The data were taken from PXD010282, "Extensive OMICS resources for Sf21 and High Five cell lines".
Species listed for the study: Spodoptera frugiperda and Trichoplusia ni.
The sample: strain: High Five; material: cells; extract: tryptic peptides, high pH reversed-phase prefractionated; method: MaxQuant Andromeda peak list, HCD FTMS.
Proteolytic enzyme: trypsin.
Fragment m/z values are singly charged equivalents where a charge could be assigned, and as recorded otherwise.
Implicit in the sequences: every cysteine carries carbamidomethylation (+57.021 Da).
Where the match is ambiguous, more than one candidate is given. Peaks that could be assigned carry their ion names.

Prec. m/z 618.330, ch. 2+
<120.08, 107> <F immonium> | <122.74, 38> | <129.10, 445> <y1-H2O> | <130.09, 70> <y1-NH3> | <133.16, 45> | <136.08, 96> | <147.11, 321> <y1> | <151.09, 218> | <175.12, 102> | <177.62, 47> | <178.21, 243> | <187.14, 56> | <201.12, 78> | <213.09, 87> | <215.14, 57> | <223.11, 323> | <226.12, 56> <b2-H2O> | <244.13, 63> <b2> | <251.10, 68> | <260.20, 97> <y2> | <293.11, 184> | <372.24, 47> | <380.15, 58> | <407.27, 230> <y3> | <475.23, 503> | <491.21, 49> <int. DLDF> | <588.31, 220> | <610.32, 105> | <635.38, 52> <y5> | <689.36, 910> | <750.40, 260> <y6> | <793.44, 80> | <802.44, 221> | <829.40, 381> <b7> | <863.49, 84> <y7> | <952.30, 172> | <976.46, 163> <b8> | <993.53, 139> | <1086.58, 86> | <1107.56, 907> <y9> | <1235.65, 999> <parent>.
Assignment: KDEIDLDFLK, 0.99
Modifications: none
Calculated mass: 1234.6445 Da
Order not shown by the fragments: L6-D7